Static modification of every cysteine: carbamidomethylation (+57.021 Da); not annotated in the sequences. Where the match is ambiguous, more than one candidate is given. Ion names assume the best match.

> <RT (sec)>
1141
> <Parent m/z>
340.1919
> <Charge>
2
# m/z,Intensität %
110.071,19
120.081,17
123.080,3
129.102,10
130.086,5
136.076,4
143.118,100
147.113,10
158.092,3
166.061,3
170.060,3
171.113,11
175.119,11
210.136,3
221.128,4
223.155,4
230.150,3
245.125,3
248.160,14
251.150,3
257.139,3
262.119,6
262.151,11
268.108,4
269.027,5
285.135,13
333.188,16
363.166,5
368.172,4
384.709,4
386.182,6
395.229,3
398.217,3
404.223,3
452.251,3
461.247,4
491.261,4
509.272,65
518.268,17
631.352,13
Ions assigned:
147.113 y(1)
248.160 y(2)
395.229 y(3)
452.251 y(4)
509.272 y(5)
171.113 b(2)
129.102 y(1)-H2O
130.086 y(1)-NH3
230.150 y(2)-H2O
491.261 y(5)-H2O
143.118 a(2)
262.119 GGF internal
363.166 GGFT internal
120.081 imm(F)
Sequence: GIGGFTK
ID confidence: 98%
Modified residues: none; Formula: C31H50N8O9; Monoisotopic mass: 678.3701 Da; Precursor error: -1.2 ppm; Matched intensity: 60%; Bonds covered: 5 of 6; Observed mass: 678.369 Da; Order taken from the database: G1-I2
Further peaks fit a co-eluting peptide: TFHIGGAASR, charge 3, m/z 339.51; its peaks: y(1) 175.119, y(2) 262.151, y(3) 333.188, b(3) 386.182, y(4) 404.223, y(5) 461.247, y(6) 518.268, y(7) 631.352

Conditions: Proteins were proteolysed with trypsin. Recorded with HCD fragmentation (instrument: Orbitrap Exploris 480).